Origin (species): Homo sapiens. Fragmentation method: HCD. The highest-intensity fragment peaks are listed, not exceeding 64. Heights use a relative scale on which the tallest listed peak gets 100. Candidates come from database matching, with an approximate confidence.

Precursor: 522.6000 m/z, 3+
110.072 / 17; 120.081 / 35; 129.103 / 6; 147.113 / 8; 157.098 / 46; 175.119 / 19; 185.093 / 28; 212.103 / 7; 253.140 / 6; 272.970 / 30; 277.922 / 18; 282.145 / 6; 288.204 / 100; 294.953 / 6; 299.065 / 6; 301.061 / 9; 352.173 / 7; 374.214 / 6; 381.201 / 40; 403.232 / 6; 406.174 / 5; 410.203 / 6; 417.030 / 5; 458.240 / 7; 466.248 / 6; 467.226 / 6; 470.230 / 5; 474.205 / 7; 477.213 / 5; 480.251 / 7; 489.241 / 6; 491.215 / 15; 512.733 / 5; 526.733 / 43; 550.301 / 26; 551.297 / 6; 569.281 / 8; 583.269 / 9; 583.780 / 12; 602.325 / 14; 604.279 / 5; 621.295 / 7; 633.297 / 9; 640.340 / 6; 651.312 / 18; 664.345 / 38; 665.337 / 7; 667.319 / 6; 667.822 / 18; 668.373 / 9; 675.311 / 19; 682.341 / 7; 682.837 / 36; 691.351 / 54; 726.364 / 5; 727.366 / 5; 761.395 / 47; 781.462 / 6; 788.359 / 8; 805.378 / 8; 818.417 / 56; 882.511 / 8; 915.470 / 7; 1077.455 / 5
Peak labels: imm. F 120.081, a2 157.098, y1 175.119, b2 185.093, int(PN) 212.103, b3 282.145, y2 288.204, y6²⁺ 381.201, y3 403.232, int(PPTN) 410.203, y8²⁺ 458.240, int(PPTNG) 467.226, b5 480.251, y4 550.301, b7-H2O 633.297, b7 651.312, y5 664.345, y13-H2O²⁺ 682.341, y13-NH3²⁺ 682.837, y13²⁺ 691.351, y6 761.395, b9-NH3 788.359, b9 805.378, y7 818.417, y8 915.470
Putative peptide: SPPPTNGPGPNFDLR [90%]
Mods: none
Bonds covered: 11 of 14
Protein: Decapping and exoribonuclease protein (DXO, O77932)
Location: 71-85
Species: Homo sapiens
Observed mass: 1564.778 Da
Order not shown by the fragments: S1-P2, P4-T5, N6-G7